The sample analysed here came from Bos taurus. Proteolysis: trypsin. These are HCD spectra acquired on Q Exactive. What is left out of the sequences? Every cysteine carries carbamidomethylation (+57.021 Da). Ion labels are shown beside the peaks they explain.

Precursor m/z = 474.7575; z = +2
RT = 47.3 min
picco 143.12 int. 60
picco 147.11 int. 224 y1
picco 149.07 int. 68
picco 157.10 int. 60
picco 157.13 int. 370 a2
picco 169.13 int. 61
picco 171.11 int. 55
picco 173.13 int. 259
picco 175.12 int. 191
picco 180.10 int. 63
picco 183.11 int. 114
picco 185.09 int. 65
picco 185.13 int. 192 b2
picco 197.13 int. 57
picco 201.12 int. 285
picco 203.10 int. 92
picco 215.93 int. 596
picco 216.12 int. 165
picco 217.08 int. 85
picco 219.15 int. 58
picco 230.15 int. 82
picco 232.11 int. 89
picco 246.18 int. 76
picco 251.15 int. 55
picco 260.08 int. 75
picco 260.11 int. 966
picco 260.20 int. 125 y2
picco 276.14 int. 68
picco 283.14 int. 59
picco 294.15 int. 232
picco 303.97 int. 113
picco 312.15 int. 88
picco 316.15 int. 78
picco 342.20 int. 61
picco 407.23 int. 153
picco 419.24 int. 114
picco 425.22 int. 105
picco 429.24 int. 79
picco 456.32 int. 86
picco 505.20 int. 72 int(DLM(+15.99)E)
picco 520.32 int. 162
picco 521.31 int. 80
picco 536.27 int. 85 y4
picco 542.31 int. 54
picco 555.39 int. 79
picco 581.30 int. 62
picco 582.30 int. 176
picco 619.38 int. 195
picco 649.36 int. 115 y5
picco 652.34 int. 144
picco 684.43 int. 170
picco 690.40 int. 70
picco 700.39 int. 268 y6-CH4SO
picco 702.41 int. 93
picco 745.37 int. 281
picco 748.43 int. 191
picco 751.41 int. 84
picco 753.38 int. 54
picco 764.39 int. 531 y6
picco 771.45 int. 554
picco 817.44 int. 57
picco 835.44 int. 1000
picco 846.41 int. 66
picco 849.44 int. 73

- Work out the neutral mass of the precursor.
  The expression (m/z − 1.00728) × 2 evaluates to 947.500 Da.

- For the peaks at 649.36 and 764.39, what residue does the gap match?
  Observed 115.03, residue mass 115.03, matched to aspartate (D).

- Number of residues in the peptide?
  Peptide length = 8 residues.

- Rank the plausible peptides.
    IADLM(+15.99)ELK | very strong, 99%
Further peaks fit a co-eluting peptide: ISEVLLM(+15.99)K (2+), giving b2 201.12, y2 294.15, y3 407.23, y4 520.32, y5 619.38, y6 748.43